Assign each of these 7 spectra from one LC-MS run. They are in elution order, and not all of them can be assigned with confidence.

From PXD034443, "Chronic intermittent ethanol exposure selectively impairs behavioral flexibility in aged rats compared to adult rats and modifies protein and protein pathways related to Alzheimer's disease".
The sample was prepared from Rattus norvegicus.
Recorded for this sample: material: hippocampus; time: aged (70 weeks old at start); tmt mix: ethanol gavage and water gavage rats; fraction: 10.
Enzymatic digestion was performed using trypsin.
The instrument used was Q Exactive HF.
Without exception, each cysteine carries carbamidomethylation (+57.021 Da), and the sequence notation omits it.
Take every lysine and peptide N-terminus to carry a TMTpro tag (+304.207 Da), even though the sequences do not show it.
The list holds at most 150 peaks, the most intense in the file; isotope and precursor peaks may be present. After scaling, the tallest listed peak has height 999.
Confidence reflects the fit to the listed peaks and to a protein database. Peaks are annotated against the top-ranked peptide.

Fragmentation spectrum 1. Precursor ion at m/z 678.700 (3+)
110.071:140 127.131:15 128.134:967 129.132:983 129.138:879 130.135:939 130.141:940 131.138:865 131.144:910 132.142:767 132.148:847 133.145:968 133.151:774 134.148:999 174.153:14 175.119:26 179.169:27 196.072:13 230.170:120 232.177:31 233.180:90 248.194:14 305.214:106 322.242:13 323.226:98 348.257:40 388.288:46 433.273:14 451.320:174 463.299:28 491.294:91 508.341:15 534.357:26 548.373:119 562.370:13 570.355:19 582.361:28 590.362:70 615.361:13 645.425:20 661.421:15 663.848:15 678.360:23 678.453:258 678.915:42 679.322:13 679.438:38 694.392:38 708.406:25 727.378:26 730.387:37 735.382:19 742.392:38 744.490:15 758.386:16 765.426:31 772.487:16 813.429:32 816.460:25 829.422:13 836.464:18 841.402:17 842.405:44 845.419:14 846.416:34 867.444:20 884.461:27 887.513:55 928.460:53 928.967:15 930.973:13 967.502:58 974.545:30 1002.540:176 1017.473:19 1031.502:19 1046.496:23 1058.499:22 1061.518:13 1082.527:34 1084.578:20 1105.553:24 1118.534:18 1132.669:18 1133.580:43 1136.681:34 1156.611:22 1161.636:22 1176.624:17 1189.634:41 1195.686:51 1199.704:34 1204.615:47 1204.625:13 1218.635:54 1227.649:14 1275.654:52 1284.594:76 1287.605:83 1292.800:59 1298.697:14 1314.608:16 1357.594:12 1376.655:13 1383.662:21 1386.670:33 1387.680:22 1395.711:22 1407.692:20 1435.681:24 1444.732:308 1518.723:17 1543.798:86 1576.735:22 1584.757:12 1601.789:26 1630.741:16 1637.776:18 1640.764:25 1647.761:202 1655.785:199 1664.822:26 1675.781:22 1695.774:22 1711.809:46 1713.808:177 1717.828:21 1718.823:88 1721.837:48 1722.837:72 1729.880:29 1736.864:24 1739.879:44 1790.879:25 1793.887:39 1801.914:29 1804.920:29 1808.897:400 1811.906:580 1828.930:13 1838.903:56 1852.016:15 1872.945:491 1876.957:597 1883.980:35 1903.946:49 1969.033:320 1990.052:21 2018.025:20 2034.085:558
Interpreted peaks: no assignments
Top candidate: no reliable match

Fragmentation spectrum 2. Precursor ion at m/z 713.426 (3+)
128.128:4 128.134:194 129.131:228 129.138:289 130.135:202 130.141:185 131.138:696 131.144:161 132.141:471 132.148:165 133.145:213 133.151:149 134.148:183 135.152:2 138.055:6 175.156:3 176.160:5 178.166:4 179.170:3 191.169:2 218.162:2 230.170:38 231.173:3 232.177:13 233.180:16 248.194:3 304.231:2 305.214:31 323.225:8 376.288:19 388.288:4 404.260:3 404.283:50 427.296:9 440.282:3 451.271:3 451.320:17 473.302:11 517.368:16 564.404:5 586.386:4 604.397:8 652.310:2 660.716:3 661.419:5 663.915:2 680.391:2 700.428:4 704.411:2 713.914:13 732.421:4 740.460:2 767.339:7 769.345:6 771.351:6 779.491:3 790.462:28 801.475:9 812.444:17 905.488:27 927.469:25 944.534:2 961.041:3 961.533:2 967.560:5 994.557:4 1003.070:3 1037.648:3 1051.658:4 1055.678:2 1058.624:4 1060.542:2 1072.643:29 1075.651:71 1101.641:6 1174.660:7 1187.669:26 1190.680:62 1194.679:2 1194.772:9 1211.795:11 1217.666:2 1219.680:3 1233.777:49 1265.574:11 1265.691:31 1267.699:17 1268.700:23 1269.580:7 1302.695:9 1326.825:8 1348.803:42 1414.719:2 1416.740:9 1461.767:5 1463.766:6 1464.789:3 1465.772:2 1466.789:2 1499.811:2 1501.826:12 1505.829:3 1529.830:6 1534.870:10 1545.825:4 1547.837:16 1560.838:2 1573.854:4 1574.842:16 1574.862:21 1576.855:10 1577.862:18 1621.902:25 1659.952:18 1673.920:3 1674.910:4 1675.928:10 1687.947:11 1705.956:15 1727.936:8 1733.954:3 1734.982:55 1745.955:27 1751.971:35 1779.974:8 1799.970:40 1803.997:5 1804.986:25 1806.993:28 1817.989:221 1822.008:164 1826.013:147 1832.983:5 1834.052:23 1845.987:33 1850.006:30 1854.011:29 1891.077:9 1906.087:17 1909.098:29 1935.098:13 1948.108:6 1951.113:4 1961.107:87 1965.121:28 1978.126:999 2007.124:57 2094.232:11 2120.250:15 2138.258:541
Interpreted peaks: 451.320 = y1 +K, 564.404 = y2 +I, 779.491 = y4 +TN, 1211.795 = y5 +K, 1326.825 = y6 +D, 663.915 = y6 2+, 732.421 = y7 2+ +D(+21.98), 1534.870 = y8 +A, 1621.902 = y9 +S, 1734.982 = y10 +L, 404.283 = b1 +V, 517.368 = b2 +L, 604.397 = b3 +S, 812.444 = b5 +AD(+21.98), 927.469 = b6 +D, 680.391 = b7 2+ +K, 1574.862 = b9 +TN, 1687.947 = b10 +I, 661.419 = y3-NH3, 1194.772 = y5-NH3, 586.386 = b3-H2O, 376.288 = a1, 1659.952 = a10, 2138.258 = precursor, 305.214 = intact tag, 128.128 = reporter ion, 128.134 = reporter ion, 129.131 = reporter ion, 129.138 = reporter ion, 130.135 = reporter ion, 130.141 = reporter ion, 131.138 = reporter ion, 131.144 = reporter ion, 132.141 = reporter ion, 132.148 = reporter ion, 133.145 = reporter ion, 133.151 = reporter ion, 134.148 = reporter ion, 135.152 = reporter ion
Top candidate: VLSADDKTNIK plus a sodium ion in place of a proton (+21.982 Da), site not determined (confidence 0.40)

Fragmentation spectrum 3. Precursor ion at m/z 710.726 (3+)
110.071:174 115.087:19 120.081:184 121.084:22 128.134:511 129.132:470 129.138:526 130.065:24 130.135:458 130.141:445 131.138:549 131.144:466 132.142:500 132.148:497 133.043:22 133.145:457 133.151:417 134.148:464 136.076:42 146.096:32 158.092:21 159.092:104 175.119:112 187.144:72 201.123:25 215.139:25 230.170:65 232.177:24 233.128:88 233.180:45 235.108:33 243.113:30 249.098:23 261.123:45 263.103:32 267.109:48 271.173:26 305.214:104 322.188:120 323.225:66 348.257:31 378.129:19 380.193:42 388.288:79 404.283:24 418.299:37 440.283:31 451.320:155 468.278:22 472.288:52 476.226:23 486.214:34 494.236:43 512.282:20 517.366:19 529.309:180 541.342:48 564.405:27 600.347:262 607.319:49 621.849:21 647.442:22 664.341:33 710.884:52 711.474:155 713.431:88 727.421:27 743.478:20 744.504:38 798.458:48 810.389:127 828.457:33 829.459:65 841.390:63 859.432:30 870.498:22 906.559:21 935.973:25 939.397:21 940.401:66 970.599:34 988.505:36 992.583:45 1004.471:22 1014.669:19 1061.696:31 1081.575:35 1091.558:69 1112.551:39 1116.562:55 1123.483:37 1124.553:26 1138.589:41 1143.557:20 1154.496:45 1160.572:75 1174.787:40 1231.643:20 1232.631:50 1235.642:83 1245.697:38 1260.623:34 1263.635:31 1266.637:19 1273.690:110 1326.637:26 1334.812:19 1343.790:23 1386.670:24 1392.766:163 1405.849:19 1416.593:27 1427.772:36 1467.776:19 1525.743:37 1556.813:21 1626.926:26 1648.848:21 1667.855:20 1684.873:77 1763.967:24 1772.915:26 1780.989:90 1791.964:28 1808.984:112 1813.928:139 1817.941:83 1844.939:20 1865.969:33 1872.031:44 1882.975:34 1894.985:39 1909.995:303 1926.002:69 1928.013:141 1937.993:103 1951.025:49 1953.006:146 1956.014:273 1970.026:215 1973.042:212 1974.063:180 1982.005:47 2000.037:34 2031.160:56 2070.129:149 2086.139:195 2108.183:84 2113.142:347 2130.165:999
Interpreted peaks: no assignments
Top candidate: no peptide assigned

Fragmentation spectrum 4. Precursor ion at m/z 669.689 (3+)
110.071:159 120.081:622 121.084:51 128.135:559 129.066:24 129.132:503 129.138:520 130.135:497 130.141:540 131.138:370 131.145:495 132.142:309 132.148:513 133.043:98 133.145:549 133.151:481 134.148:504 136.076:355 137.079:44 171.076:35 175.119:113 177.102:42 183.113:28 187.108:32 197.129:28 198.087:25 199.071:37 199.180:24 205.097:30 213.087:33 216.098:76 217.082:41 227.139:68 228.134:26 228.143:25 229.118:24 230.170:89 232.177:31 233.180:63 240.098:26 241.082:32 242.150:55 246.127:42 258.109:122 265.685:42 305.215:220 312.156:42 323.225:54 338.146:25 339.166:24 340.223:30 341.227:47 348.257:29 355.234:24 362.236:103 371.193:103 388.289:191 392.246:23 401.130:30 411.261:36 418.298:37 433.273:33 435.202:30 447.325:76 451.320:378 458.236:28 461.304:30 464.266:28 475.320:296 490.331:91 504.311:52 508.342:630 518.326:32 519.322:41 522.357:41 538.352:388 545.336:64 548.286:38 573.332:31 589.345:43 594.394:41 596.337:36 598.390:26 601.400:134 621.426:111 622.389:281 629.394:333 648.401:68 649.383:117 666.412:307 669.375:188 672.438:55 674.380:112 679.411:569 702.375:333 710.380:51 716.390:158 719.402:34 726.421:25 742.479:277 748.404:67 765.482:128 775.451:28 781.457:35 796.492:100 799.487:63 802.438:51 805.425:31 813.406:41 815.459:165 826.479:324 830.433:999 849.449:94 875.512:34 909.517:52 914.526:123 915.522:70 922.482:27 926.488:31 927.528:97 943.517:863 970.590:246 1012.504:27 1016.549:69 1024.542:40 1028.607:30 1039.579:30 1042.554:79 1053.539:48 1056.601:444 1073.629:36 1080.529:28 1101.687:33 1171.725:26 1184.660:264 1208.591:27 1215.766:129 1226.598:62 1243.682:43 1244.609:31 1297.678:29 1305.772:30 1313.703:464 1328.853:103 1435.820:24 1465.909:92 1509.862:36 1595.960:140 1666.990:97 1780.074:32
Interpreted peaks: 451.320 = y1 +K, 508.342 = y2 +G, 621.426 = y3 +I, 781.457 = y4 +C, 1080.529 = y7 +DS(-18.01)D, 362.236 = b1 +G, 475.320 = b2 +I, 622.389 = b3 +F, 679.411 = b4 +G, 826.479 = b5 +F, 927.528 = b6 +T, 1042.554 = b7 +D, 1226.598 = b9 +S(-18.01)D, 490.331 = y2-H2O, 909.517 = b6-H2O, 1024.542 = b7-H2O, 1208.591 = b9-H2O, 447.325 = a2, 594.394 = a3, 401.130 = TDS(-18.01)D internal, 120.081 = Imm-F, 133.043 = Imm-C(cam), 305.215 = intact tag, 128.135 = reporter ion, 129.132 = reporter ion, 129.138 = reporter ion, 130.135 = reporter ion, 130.141 = reporter ion, 131.138 = reporter ion, 131.145 = reporter ion, 132.142 = reporter ion, 132.148 = reporter ion, 133.145 = reporter ion, 133.151 = reporter ion, 134.148 = reporter ion, 121.084 = Imm-F iso1
Top candidate: GIFGFTDS(-18.01)DCIGK (confidence 0.55); else GIFGFTDSD(-18.01)CIGK (confidence 0.30)

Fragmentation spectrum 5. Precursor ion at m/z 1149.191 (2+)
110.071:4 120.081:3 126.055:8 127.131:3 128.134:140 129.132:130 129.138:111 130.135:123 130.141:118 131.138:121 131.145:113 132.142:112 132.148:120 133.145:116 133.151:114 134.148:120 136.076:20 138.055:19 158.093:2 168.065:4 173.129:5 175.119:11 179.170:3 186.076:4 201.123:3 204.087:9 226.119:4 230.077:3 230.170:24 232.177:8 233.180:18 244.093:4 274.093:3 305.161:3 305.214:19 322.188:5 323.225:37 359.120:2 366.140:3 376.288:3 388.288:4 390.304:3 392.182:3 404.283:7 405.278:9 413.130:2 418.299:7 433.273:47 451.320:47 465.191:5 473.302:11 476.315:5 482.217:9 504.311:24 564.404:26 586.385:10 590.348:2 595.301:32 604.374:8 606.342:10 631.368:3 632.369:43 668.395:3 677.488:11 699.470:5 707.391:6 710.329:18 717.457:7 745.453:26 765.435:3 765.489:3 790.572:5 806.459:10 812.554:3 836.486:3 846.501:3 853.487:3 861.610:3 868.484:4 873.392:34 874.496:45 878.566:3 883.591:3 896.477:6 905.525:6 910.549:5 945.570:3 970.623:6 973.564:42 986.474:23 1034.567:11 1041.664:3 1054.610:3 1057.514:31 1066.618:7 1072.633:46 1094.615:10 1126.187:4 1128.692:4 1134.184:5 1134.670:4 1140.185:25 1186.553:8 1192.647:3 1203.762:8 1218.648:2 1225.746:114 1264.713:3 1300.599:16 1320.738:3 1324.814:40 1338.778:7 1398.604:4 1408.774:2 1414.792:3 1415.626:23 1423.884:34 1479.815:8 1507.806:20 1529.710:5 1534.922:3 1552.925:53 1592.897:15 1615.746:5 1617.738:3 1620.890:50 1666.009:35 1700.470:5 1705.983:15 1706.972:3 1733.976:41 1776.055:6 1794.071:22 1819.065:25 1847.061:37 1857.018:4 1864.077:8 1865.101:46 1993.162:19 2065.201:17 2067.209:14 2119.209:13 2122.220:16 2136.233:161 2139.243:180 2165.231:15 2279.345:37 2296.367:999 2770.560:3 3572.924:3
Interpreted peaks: no assignments
Top candidate: no confident match

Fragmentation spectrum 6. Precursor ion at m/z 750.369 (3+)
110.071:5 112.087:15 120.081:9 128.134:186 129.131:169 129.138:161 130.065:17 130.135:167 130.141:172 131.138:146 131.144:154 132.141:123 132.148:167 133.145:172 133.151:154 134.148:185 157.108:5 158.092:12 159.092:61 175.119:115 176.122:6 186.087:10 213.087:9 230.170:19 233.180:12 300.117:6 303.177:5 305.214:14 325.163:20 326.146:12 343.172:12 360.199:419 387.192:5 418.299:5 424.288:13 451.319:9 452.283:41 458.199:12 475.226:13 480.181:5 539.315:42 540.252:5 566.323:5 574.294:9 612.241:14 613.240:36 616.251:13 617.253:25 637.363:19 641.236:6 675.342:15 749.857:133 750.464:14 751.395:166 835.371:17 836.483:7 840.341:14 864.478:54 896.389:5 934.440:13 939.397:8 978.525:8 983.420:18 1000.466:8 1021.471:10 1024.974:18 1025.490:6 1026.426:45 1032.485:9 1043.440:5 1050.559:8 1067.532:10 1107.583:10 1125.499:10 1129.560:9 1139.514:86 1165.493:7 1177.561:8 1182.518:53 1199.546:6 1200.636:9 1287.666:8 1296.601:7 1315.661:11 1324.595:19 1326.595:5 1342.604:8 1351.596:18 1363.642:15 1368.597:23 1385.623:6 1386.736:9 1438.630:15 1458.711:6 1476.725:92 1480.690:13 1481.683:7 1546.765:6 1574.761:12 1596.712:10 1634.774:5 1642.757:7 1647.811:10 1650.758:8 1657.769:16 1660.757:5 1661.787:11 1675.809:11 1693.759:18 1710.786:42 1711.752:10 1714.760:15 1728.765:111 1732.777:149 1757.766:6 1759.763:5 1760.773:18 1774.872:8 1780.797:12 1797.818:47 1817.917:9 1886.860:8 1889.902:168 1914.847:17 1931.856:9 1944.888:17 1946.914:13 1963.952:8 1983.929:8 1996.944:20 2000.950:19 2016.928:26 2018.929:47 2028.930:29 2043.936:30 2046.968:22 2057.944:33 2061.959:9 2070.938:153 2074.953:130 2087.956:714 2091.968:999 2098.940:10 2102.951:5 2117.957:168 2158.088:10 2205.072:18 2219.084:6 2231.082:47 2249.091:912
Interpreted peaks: 175.119 = y1 +R, 303.177 = y2 +Q, 360.199 = y3 +G, 475.226 = y4 +D, 574.294 = y5 +V, 675.342 = y6 +T, 835.371 = y7 +C, 934.440 = y8 +V, 1021.471 = y9 +S, 1177.561 = y11 +GV, 1363.642 = y12 +W, 1476.725 = y13 +L, 1710.786 = y15 +PD(+21.98), 1797.818 = y16 +S, 452.283 = b1 +F, 539.315 = b2 +S, 1129.560 = b7, 1315.661 = b9 +VS, 1574.761 = b11 +VC, 1675.809 = b12 +T, 1774.872 = b13 +V, 1889.902 = b14 +D, 1946.914 = b15 +G, 157.108 = y1-H2O, 158.092 = y1-NH3, 343.172 = y3-NH3, 458.199 = y4-NH3, 1458.711 = y13-H2O, 1596.712 = y14-NH3, 1693.759 = y15-NH3, 1780.797 = y16-NH3, 2057.944 = b16-NH3, 424.288 = a1, 1287.666 = a9, 1546.765 = a11, 1647.811 = a12, 2249.091 = precursor, 112.087 = Imm-R-NH3, 120.081 = Imm-F, 159.092 = Imm-W, 305.214 = intact tag, 128.134 = reporter ion, 129.131 = reporter ion, 129.138 = reporter ion, 130.135 = reporter ion, 130.141 = reporter ion, 131.138 = reporter ion, 131.144 = reporter ion, 132.141 = reporter ion, 132.148 = reporter ion, 133.145 = reporter ion, 133.151 = reporter ion, 134.148 = reporter ion, 176.122 = y1 iso1
Top candidate: FSPDLWGVSVCTVDGQR plus a sodium ion in place of a proton (+21.982 Da), site not determined (confidence 0.90)

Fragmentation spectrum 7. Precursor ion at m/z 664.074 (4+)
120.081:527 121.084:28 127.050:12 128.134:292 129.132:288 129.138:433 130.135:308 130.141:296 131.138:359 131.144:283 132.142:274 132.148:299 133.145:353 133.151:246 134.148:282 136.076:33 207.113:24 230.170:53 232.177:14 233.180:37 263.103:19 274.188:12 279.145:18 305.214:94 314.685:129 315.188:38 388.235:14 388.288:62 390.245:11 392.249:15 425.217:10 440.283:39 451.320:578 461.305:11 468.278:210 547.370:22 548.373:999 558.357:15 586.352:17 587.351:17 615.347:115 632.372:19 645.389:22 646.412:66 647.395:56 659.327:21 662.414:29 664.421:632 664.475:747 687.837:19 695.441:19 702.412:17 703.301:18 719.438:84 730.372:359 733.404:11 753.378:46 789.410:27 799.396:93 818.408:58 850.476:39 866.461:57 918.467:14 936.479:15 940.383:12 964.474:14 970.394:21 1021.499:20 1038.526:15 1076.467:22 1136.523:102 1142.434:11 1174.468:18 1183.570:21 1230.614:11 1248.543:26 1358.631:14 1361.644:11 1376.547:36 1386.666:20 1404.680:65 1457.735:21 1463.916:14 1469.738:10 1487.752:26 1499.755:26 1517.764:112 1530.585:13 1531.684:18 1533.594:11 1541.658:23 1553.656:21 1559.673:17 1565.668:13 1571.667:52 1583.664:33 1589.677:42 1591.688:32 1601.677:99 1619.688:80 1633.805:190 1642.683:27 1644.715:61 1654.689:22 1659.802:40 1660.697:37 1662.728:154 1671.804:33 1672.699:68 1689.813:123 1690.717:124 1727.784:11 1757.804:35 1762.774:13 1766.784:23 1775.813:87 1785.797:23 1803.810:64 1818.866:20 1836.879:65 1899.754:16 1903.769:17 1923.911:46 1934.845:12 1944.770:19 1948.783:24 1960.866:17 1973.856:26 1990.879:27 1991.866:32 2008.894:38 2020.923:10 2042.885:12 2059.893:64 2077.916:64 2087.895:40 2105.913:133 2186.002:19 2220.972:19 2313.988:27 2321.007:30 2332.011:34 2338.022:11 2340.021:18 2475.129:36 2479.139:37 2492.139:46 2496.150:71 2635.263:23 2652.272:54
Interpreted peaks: no assignments
Top candidate: unknown